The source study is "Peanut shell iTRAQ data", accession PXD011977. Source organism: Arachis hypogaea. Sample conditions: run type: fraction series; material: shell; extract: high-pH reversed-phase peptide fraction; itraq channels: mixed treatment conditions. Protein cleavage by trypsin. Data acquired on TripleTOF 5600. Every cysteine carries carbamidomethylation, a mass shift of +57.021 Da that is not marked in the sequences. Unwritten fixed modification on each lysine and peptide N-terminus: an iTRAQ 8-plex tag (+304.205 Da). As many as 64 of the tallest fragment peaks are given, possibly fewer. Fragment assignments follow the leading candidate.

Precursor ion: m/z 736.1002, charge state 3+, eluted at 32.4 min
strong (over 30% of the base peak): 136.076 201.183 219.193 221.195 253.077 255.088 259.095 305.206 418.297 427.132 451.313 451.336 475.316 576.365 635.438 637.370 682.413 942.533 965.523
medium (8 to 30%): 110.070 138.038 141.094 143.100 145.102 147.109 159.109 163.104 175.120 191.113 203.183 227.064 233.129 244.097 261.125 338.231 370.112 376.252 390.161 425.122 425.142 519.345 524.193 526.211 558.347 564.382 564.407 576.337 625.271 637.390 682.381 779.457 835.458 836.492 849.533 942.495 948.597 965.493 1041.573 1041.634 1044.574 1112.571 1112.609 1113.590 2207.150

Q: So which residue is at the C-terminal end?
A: Lysine [K].

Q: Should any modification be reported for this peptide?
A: Modifications to report: none.

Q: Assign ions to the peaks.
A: y1 = 451.313, y2 = 564.407, y3 = 635.438, b2 = 519.345, b3 = 682.413, b4 = 779.457, b5 = 942.533, b6 = 1041.573, Imm-Y = 136.076

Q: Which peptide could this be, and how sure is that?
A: TLYPYVTGSSVVALK (prob. 98%)

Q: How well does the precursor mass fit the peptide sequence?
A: That is an error of -3.7 ppm, since the calculated m/z is 736.1030.